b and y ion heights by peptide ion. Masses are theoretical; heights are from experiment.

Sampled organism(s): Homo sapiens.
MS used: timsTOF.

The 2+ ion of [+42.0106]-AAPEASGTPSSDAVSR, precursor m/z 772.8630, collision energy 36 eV
(411.187,28) [b4]
(432.257,49) [y4]
(482.225,27) [b5]
(569.257,34) [b6]
(626.278,28) [b7]
(634.315,23) [y6]
(727.326,100) [b8]
(818.400,72) [y8]
(919.448,21) [y9]
(976.469,24) [y10]
(998.443,25) [b11]
(1063.501,41) [y11]
(1134.539,29) [y12]
(1263.581,22) [y13]
(1360.634,34) [y14]

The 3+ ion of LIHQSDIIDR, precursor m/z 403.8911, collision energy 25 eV
(290.146,25) [y2]
(347.680,65) [b6^2]
(364.234,34) [b3]
(403.230,76) [y3]
(492.249,52) [y8^2]
(492.293,21) [b4]
(516.314,100) [y4]
(548.791,28) [y9^2]
(579.325,29) [b5]
(631.341,38) [y5]
(694.352,58) [b6]
(718.373,16) [y6]
(807.436,36) [b7]
(846.432,40) [y7]

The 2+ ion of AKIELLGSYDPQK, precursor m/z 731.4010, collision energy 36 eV
(313.223,24) [b3]
(372.224,92) [y3]
(442.266,35) [b4]
(487.251,19) [y4]
(555.350,40) [b5]
(650.314,35) [y5]
(668.434,42) [b6]
(725.456,33) [b7]
(737.346,15) [y6]
(794.368,100) [y7]
(812.488,14) [b8]
(907.452,46) [y8]
(975.551,63) [b9]
(1020.536,12) [y9]
(1090.578,15) [b10]
(1149.579,35) [y10]
(1262.663,34) [y11]
(1315.689,45) [b12]

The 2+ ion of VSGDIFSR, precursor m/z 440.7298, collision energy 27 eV
(262.151,15) [y2]
(359.156,58) [b4]
(409.219,38) [y3]
(522.303,14) [y4]
(637.330,15) [y5]
(694.352,89) [y6]
(781.384,100) [y7]

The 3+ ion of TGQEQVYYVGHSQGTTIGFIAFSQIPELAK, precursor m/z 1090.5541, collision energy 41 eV
(416.178,60) [b4]
(460.277,23) [y4]
(544.236,29) [b5]
(552.308,43) [y10^2]
(557.329,100) [y5]
(643.305,70) [b6]
(670.413,51) [y6]
(682.385,52) [y12^2]
(798.472,24) [y7]
(817.961,41) [y15^2]
(868.897,74) [b16^2]
(885.504,51) [y8]
(925.439,66) [b17^2]
(953.950,54) [b18^2]
(969.431,21) [b8]
(1004.541,35) [y19^2]
(1027.484,47) [b19^2]
(1032.572,40) [y9]
(1068.500,36) [b9]
(1084.026,75) [b20^2]
(1101.581,34) [y21^2]
(1103.609,18) [y10]
(1119.545,13) [b21^2]
(1193.079,35) [b22^2]
(1216.694,25) [y11]
(1236.595,37) [b23^2]
(1300.624,42) [b24^2]
(1314.179,27) [y24^2]
(1357.167,24) [b25^2]
(1363.762,24) [y12]
(1562.275,40) [b29^2]
(1634.915,30) [y15]

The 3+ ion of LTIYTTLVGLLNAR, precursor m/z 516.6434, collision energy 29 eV
(473.283,64) [y4]
(586.367,58) [y5]
(643.389,100) [y6]
(742.457,54) [y7]
(956.589,29) [y9]

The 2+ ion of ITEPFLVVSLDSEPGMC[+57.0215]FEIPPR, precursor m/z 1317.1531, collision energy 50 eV
(369.224,75) [y3]
(588.303,47) [b5]
(611.351,55) [y5]
(758.420,72) [y6]
(800.455,36) [b7]
(899.524,89) [b8]
(1099.640,22) [b10]
(1203.565,57) [y10]
(1214.667,100) [b11]
(1419.640,22) [y12]
(1430.741,25) [b13]
(1534.667,34) [y13]

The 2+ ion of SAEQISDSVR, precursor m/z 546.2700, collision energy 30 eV
(274.187,17) [y2]
(288.119,17) [b3]
(361.219,14) [y3]
(416.178,44) [b4]
(476.246,35) [y4]
(529.262,22) [b5]
(563.278,100) [y5]
(616.294,25) [b6]
(676.362,48) [y6]
(804.421,25) [y7]
(818.353,13) [b8]
(933.464,19) [y8]
(1004.501,13) [y9]

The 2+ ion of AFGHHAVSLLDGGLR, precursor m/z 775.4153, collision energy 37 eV
(402.246,86) [y4]
(413.193,35) [b4]
(517.273,100) [y5]
(550.252,45) [b5]
(621.289,26) [b6]
(630.357,29) [y6]
(720.358,63) [b7]
(743.441,19) [y7]
(807.390,47) [b8]
(830.473,42) [y8]
(929.541,38) [y9]
(1000.579,53) [y10]
(1033.558,20) [b10]
(1137.637,41) [y11]
(1148.585,18) [b11]
(1331.718,26) [y13]